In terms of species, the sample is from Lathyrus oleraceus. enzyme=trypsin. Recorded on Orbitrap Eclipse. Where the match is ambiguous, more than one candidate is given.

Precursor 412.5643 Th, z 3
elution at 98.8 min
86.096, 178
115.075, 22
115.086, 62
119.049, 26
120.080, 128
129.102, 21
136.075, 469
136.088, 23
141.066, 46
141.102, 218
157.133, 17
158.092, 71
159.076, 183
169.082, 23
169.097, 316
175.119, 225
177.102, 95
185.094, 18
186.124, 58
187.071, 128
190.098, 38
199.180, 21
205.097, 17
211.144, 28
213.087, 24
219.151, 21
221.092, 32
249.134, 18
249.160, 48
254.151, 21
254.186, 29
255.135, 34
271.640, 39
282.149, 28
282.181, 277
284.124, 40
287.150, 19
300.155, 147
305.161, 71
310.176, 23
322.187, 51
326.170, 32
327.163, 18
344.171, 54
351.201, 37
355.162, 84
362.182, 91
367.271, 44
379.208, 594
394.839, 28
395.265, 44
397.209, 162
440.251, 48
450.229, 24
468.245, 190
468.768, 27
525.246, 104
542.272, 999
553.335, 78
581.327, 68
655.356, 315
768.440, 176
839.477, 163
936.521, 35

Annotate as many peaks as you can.
y1 175.119, y2 322.187, y3 379.208, y4 542.272, y4++ 271.640, y5 655.356, y6 768.440, y7 839.477, y8 936.521, y8++ 468.768, b2 187.071, b3 300.155, b4 397.209, b5 468.245, b6 581.327, y1-NH3 158.092, y2-NH3 305.161, y3-NH3 362.182, y4-NH3 525.246, a2 159.076, a5 440.251, a6 553.335, internal PA-CO 141.102, internal PA 169.097, internal GF-CO 177.102, internal GF 205.097, internal LP 211.144, internal YG 221.092, internal ALP 282.181, internal LPAL 395.265, imm(L/I) 86.096, imm(F) 120.080, imm(Y) 136.075

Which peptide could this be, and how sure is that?
DALPALLYGFR
Match confidence: 0.99
Competing matches: nothing close

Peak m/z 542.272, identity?
What appears at m/z 542.272 is y4, namely the last 4 residues (YGFR), charge 1+.

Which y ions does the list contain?
y1, y2, y3, y4, y5, y6, y7 and y8.

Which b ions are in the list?
b2, b3, b4, b5 and b6.

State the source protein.
Ubiquitin-like protease family profile domain-containing protein (KIW84_061068, A0A9D4W1D4, Pisum sativum), residues 170 to 180 (other genes whose proteins hold it: 3).